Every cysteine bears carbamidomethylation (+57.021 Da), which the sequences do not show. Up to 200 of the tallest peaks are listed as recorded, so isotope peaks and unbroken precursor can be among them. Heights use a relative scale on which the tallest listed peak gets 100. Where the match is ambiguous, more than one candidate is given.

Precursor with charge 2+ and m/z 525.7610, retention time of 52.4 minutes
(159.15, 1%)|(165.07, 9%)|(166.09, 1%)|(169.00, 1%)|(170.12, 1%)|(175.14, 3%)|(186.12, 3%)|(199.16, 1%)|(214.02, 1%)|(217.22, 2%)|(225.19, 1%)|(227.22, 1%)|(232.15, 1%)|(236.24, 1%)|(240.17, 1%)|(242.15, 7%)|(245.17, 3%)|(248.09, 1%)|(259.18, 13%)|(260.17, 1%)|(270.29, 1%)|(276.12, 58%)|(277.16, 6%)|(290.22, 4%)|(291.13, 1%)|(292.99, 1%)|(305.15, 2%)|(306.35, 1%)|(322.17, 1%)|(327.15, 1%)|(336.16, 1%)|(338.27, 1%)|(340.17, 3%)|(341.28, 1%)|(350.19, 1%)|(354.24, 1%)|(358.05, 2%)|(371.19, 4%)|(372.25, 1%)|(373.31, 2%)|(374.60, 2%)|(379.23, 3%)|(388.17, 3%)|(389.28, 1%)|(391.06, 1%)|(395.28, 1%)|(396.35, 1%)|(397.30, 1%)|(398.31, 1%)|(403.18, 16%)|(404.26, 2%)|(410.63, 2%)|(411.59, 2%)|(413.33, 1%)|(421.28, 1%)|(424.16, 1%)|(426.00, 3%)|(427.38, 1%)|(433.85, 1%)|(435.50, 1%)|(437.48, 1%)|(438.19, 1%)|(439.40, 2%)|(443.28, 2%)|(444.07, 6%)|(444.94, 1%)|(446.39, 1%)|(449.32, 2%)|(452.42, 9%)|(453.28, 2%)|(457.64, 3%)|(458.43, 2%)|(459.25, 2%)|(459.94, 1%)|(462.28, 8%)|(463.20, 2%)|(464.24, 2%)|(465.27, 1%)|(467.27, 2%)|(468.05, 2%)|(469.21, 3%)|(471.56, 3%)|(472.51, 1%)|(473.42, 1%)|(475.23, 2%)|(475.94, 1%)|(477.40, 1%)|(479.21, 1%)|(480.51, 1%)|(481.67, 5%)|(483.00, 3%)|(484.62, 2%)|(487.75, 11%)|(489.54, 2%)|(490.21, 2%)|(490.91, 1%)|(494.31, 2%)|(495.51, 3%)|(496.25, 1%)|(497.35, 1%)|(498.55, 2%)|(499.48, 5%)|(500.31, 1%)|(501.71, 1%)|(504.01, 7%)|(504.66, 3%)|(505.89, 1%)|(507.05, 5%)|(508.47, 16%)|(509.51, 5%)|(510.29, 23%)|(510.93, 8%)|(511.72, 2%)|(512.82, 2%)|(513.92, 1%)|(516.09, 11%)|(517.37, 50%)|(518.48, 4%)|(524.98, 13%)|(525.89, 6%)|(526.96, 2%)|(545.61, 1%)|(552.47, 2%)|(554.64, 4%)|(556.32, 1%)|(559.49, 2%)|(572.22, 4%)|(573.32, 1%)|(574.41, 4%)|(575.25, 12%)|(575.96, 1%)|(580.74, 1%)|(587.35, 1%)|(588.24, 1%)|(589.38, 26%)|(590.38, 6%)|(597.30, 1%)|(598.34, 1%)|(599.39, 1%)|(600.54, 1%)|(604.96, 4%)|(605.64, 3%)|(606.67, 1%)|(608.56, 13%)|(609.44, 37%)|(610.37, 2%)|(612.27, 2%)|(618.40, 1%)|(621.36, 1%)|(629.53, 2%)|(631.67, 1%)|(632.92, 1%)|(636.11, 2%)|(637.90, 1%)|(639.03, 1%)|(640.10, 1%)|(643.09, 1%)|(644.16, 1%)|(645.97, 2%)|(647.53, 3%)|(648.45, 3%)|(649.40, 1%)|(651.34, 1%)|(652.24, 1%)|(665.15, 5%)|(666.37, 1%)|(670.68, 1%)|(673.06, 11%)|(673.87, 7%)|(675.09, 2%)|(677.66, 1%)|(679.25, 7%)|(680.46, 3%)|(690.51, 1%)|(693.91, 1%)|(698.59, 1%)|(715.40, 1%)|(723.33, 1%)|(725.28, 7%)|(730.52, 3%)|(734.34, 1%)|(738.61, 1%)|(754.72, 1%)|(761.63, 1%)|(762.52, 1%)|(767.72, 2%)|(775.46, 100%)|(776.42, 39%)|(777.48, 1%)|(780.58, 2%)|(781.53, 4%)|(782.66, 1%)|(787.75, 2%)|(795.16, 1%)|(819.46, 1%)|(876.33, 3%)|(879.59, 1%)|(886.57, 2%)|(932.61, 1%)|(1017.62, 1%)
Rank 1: FQWWLDR
Conf.: very high
Mods: none
Chemical formula: C52H67N13O11
Calculated monoisotopic mass: 1049.5083 Da
Error: -0.8 ppm
Backbone bonds with an ion: 6 of 6
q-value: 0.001
Neutral mass: 1049.507 Da
Order not shown by the fragments: none
Ions assigned: 175.14 -> y1; 259.18 -> b2-NH3; 276.12 -> b2; 290.22 -> y2; 403.18 -> y3; 404.26 -> y3 isotope; 452.42 -> y6 2+; 462.28 -> b3; 463.20 -> b3 isotope; 589.38 -> y4; 590.38 -> y4 isotope; 775.46 -> y5; 776.42 -> y5 isotope

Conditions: Sample: Trypanosoma brucei brucei TREU927. The sample: strain: TREU927; material: affinity-purified mitoribosomal small subunit assembly intermediate. The protein sample was treated with trypsin for digestion. The instrument in this experiment was LTQ Orbitrap Elite. Expect fragment mass errors of up to 0.5 m/z.